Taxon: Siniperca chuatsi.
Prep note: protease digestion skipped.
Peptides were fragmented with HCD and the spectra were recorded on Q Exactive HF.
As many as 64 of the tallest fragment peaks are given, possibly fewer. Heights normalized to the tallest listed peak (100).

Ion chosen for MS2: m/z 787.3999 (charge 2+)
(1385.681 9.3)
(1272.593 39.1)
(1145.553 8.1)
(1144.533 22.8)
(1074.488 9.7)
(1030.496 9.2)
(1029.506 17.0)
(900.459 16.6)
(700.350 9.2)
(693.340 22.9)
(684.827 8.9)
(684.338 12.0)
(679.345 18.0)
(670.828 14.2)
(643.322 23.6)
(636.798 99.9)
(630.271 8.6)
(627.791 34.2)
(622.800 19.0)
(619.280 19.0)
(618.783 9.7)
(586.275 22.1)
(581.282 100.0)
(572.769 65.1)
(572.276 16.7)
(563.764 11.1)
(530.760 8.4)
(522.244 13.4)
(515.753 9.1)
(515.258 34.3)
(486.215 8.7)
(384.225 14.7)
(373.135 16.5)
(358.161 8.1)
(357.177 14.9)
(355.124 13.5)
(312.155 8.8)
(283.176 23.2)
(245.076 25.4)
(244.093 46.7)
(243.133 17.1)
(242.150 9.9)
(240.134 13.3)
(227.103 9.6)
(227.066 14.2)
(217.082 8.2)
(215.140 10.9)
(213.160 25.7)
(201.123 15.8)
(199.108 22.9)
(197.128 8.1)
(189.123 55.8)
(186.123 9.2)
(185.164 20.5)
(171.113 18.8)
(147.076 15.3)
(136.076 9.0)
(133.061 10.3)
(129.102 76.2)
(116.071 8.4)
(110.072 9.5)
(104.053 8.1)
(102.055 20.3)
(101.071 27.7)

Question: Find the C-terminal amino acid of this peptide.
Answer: Alanine (A)

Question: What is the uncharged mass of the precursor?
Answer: By the relation M = (m/z − 1.00728) × 2, M is 1572.785 Da.

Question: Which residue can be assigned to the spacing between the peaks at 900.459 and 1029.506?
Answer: Here the gap is 129.047, a match for glutamate (E) with its residue mass of 129.043.

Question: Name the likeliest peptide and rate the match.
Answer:
#1 TPGKMQGSLEDQIVA - 99%

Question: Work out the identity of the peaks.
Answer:
mz,ion
189.123,y2
199.108,b2
384.225,b4
515.258,b5
643.322,b6
700.350,b7
900.459,b9
1029.506,b10
1144.533,b11
572.769,b11²⁺
1272.593,b12
636.798,b12²⁺
1385.681,b13
693.340,b13²⁺
679.345,y13-H2O²⁺
563.764,b11-H2O²⁺
627.791,b12-H2O²⁺
684.338,b13-H2O²⁺
684.827,b13-NH3²⁺
171.113,a2
185.164,int IV-CO
186.123,int GK
201.123,int SL
213.160,int IV
215.140,int LE-CO
217.082,int ED-CO
227.066,int ED-H2O
242.150,int QI
243.133,int LE
244.093,int DQ
245.076,int ED
283.176,int PGK
355.124,int EDQ-H2O
357.177,int DQI
358.161,int LED
373.135,int EDQ
101.071,immonium Q
102.055,immonium E
104.053,immonium M

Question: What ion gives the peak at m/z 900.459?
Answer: m/z 900.459 = b9; the first 9 residues (TPGKMQGSL), charge 1+.

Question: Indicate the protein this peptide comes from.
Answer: Fast skeletal muscle myosin heavy chain isoform 1 (G0YU48), residues 210 to 224; number of other genes with the same peptide: 3.

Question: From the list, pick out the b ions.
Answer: b2, b4, b5, b6, b7, b9, b10, b11, b12 and b13.

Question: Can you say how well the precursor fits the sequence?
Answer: The error is +2.2 ppm relative to the theoretical m/z of 787.3982.